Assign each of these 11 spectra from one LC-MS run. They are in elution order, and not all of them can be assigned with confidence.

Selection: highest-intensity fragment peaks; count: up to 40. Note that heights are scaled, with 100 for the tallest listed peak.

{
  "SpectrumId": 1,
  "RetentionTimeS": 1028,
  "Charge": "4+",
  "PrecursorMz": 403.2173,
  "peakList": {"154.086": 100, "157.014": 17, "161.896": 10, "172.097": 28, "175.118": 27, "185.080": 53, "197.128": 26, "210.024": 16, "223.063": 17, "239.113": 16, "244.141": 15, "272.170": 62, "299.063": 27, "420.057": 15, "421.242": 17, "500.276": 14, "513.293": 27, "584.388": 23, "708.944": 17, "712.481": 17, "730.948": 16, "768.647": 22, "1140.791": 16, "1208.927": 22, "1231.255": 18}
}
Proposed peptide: THC(+57.02)FVDHKAKIPR at M+1 (prob. 90%)
Calculated monoisotopic mass: 1607.8355 Da
Explained intensity: 23%
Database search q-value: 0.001
Observed mass: 1608.840 Da (M+1 peak)
Labelled peaks: 272.170 = y2+ | 175.118 = y1+ | 584.388 = y5+ | 712.481 = y6+ | 239.113 = b2+

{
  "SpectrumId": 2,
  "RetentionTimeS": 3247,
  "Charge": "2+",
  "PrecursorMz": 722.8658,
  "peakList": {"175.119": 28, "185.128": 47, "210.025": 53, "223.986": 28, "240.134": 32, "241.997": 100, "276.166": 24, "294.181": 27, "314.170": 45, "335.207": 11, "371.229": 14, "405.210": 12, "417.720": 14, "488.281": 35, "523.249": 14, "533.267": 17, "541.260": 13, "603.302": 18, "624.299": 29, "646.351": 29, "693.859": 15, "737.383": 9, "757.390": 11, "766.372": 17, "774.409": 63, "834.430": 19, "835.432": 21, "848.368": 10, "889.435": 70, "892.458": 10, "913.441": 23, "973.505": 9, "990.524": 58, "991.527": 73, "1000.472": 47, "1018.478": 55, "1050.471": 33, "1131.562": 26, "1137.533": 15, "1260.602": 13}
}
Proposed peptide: IAELEN(+0.98)QLQETR (prob. 99%)
Calculated monoisotopic mass: 1443.7205 Da
Mass error: -2.4 ppm
Explained intensity: 41%
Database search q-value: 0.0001
Observed mass: 1443.717 Da
Labelled peaks: 889.435 = y7+ | 774.409 = y6+ | 1018.478 = y8+ | 1000.472 = y8-H2O+ | 185.128 = b2+ | 314.170 = b3+ | 646.351 = y5+ | 175.119 = y1+ | 1131.562 = y9+ | 276.166 = y2+ | 533.267 = y4+ | 1260.602 = y10+ | 405.210 = y3+ | 757.390 = y6-NH3+

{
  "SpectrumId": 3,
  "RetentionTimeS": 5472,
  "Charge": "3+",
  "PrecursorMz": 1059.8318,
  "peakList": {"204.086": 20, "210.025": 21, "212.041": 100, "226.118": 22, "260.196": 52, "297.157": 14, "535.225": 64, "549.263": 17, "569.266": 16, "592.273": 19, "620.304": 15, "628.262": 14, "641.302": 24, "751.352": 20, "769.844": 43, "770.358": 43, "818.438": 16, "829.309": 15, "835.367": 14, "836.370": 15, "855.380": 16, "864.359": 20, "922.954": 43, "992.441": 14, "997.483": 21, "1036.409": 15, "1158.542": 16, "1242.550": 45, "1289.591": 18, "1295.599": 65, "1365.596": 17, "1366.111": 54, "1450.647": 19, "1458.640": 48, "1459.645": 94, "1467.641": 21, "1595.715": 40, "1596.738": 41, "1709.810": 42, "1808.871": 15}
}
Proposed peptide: GEPNNSGGREPC(+57.02)IVINWGDEYRWNDIK at M+2 (prob. 60%)
Observed mass: 3176.474 Da (M+2 peak)
Labelled peaks: 1295.599 = y10+ | 260.196 = y2+ | 1458.640 = b25++ | 1242.550 = b22-NH3++ | 1595.715 = y12+ | 1467.641 = b14+ | 1450.647 = b14-NH3+ | 628.262 = b12++

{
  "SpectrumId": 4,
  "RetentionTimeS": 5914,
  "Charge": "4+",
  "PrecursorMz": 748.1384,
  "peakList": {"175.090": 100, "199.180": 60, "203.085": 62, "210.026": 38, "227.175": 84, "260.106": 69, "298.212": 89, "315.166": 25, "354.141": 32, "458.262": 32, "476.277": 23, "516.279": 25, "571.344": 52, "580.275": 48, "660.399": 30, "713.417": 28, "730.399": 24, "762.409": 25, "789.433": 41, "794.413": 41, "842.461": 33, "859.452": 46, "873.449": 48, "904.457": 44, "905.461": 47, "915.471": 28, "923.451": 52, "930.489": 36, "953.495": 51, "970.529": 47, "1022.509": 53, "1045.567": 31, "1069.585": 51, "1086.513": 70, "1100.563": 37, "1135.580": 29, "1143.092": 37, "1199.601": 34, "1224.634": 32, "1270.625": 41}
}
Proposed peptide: MAGLGLYGHYVRPHVGTYLDEAITS(+27.99)IK (prob. 25%); MAGLGLYGHYVRPHVGTYLDEAIT(+27.99)SIK (prob. 10%)
The site of the modification is ambiguous.
Observed mass: 2988.524 Da
Labelled peaks, assuming the first: 175.090 = a2+ | 260.106 = b3+ | 203.085 = b2+ | 571.344 = y5-H2O+ | 953.495 = y26+++ | 905.461 = b17++ | 904.457 = y8+ | 789.433 = y7+ | 458.262 = y4-H2O+ | 1045.567 = y18++ | 660.399 = y6+ | 476.277 = y4+

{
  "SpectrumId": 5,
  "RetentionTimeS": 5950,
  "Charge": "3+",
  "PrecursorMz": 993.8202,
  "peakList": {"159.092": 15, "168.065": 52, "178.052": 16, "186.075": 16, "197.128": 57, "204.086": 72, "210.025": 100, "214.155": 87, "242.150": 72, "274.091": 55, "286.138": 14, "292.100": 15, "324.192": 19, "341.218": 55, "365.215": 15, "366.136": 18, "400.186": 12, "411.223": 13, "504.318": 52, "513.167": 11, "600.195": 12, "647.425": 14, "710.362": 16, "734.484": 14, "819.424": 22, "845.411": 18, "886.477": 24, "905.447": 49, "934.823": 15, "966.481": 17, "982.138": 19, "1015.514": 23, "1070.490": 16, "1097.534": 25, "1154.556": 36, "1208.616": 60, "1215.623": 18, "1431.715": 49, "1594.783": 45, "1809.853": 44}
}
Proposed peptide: QLVSNENGDLVSRYTDDLETQHVFAK at M+1 (prob. 60%)
Observed mass: 2978.439 Da (M+1 peak)
Labelled peaks: 214.155 = a2+ | 242.150 = b2+ | 341.218 = b3+ | 905.447 = y15++ | 1809.853 = y15+ | 1154.556 = y20++ | 1097.534 = y19++ | 324.192 = b3-NH3+ | 1070.490 = b10+ | 365.215 = y3+ | 286.138 = int(GDL) | 411.223 = b4-NH3+

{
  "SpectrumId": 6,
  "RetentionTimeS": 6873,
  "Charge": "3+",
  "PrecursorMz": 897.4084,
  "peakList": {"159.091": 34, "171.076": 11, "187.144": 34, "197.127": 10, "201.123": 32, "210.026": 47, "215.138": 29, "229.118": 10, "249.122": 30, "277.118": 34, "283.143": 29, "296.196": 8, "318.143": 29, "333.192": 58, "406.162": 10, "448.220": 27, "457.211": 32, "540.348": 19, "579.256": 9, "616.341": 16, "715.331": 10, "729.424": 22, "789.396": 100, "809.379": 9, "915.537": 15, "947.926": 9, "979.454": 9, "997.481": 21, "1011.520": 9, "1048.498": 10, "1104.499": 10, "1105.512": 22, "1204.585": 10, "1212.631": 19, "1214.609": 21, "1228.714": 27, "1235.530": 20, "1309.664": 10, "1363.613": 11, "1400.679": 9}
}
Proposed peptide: STFEESITEDSVKMEADPLMDWK at M+2 (prob. 90%)
Calculated monoisotopic mass: 2687.1983 Da
Explained intensity: 41%
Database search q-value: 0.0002
Observed mass: 2689.203 Da (M+2 peak)
Labelled peaks: 789.396 = y6+ | 333.192 = y2+ | 159.091 = imm W | 457.211 = int(DPLM) | 318.143 = b3-H2O+ | 448.220 = y3+ | 1235.530 = y10+ | 1363.613 = y11+ | 171.076 = b2-H2O+ | 1104.499 = y9+ | 406.162 = int(FEE) | 947.926 = y16++ | 579.256 = y4+

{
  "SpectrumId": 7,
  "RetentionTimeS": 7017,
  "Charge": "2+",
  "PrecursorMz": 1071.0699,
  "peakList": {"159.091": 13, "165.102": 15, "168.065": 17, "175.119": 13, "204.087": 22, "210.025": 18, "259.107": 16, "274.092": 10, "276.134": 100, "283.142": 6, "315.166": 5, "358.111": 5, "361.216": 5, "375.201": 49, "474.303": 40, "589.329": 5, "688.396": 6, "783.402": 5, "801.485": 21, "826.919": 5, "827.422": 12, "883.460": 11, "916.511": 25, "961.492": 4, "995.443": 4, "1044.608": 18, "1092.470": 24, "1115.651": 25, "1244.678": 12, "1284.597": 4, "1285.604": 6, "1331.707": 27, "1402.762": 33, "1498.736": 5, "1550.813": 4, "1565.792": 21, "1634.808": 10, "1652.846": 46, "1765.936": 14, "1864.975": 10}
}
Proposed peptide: FQVISYASQ(+0.98)AKDIVDIVSR at M+1 (prob. 90%)
Calculated monoisotopic mass: 2139.1212 Da
Explained intensity: 77%
Observed mass: 2140.125 Da (M+1 peak)
Labelled peaks: 276.134 = b2+ | 375.201 = b3+ | 1652.846 = y15+ | 474.303 = y4+ | 1402.762 = y13+ | 1331.707 = y12+ | 916.511 = y8+ | 1115.651 = y10+ | 1565.792 = y14+ | 801.485 = y7+ | 1044.608 = y9+ | 259.107 = b2-NH3+ | 1765.936 = y16+ | 175.119 = y1+ | 1244.678 = y11+ | 827.422 = y15++ isotope | 883.460 = y16++ | 1864.975 = y17+ | 1634.808 = y15-H2O+ | 688.396 = y6+ | 826.919 = y15++ | 315.166 = int(AKD) | 589.329 = y5+ | 361.216 = y3+ | 783.402 = y14++

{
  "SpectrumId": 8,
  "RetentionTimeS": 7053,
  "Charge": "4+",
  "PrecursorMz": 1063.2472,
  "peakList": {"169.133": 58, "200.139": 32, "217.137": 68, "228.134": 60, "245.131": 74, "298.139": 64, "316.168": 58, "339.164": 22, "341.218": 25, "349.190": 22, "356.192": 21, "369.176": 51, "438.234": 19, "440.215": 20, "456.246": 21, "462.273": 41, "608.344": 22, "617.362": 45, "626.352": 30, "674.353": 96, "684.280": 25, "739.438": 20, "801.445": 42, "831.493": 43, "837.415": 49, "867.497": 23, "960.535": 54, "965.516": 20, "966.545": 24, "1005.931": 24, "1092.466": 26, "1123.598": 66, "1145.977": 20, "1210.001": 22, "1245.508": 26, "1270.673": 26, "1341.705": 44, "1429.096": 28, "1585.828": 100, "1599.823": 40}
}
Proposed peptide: GLIGDGLIQVQVQAPAEAAEDYC(+57.02)TSYTDC(+57.02)SAKYPDLMAK at M+1 (prob. 65%); GLIGDGLIQVQVQ(+0.98)APAEAAEDYC(+57.02)TSYTDC(+57.02)SAKYPDLMAK (prob. 15%); GLIGDGLIQVQ(+0.98)VQAPAEAAEDYC(+57.02)TSYTDC(+57.02)SAKYPDLMAK (prob. 10%)
Deamidation and a 13C precursor both add about 1 Da.
Observed mass: 4248.960 Da (M+1 peak)
Labelled peaks, assuming the first: 674.353 = y6+ | 1123.598 = y10+ | 298.139 = int(PAE) | 316.168 = int(LMA) | 369.176 = int(APAE) | 837.415 = y7+ | 462.273 = y4+ | 200.139 = y2-H2O+ | 626.352 = b7+ | 1429.096 = y25++ | 341.218 = b4+ | 1005.931 = y17++ | 966.545 = b10+ | 867.497 = b9+ | 608.344 = b7-H2O+ | 349.190 = y3+ | 456.246 = b5+ | 356.192 = int(QVQ) | 440.215 = int(PAEAA) | 739.438 = b8+ | 965.516 = y8+ | 438.234 = b5-H2O+

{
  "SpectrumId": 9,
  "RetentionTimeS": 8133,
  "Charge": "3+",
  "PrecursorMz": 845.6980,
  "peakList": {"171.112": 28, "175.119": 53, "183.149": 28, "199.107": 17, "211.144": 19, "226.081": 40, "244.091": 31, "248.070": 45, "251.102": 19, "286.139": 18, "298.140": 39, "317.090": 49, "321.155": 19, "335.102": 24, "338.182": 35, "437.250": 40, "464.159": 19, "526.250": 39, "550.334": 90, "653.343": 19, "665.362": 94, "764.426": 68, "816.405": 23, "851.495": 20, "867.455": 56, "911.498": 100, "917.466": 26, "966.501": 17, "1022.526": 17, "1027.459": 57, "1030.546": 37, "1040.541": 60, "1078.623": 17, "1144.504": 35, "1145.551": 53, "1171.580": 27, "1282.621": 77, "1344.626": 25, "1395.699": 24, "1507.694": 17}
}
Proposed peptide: SC(+57.02)SFPEALDYGDMEFVDIVYR plus a sodium ion in place of a proton (+21.982 Da), site not determined (prob. 90%)
Observed mass: 2534.072 Da
Labelled peaks: 911.498 = y7+ | 665.362 = y5+ | 550.334 = y4+ | 764.426 = y6+ | 1040.541 = y8+ | 1027.459 = y17++ | 175.119 = y1+ | 317.090 = b3-H2O+ | 248.070 = b2+ | 437.250 = y3+ | 338.182 = y2+ | 1144.504 = y19++ | 1171.580 = y9+ | 335.102 = b3+ | 321.155 = y2-NH3+ | 464.159 = b4-H2O+ | 1022.526 = y8-H2O+

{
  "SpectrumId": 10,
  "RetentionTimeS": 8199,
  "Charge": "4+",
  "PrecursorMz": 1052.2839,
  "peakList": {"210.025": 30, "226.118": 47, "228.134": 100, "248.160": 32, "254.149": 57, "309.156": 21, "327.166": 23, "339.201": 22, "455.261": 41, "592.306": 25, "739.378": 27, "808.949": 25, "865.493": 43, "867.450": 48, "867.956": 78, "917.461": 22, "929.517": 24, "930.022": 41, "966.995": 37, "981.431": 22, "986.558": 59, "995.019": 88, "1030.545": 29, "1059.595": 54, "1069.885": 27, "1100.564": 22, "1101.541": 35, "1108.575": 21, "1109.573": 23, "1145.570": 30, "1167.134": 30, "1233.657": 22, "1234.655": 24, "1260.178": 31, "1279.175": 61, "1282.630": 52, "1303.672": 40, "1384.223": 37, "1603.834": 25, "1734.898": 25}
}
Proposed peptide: GTLFWSGSYPQTLC(+57.02)SGESQFLQLQVRPGQLVFGMGVTK at M+2 (prob. 90%)
Calculated monoisotopic mass: 4203.0922 Da
Explained intensity: 36%
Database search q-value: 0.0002
Observed mass: 4205.106 Da (M+2 peak)
Labelled peaks: 254.149 = b3-H2O+ | 1059.595 = y19++ | 865.493 = y16++ | 930.022 = y17++ isotope | 1303.672 = y24++ | 248.160 = y2+ | 1260.178 = y23++ | 1167.134 = y21++ | 739.378 = y7+ | 808.949 = y15++ | 592.306 = y6+ | 1234.655 = y12+ isotope | 929.517 = y17++ | 327.166 = int(PQT) | 1233.657 = y12+ | 981.431 = b9-H2O+ | 309.156 = int(PQT-H2O)

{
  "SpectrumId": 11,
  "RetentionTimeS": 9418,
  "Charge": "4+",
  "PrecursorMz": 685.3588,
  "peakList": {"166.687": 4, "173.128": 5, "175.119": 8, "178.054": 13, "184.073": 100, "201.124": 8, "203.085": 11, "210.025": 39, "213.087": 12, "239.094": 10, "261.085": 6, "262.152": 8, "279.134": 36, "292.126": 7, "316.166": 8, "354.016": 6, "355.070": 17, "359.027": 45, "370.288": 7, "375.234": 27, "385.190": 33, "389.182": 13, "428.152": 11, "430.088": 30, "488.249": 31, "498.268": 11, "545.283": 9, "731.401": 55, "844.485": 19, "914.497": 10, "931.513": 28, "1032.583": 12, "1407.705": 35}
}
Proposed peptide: MAILDVSLPSGFVPDYTSLNELLSR at M+1 (prob. 90%)
Calculated monoisotopic mass: 2736.4044 Da
Explained intensity: 38%
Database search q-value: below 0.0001
Observed mass: 2737.406 Da (M+1 peak)
Labelled peaks: 731.401 = y6+ | 1407.705 = y12+ | 488.249 = int(PSGFV) | 931.513 = y8+ | 375.234 = y3+ | 844.485 = y7+ | 389.182 = int(PSGF) | 203.085 = b2+ | 914.497 = y8-NH3+ | 316.166 = b3+ | 175.119 = y1+ | 262.152 = y2+ | 292.126 = int(SGF)

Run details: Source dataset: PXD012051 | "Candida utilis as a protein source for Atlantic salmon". Sample from Salmo salar. The sample: material: blood plasma. Digestion enzyme: trypsin. Data acquired on Q Exactive.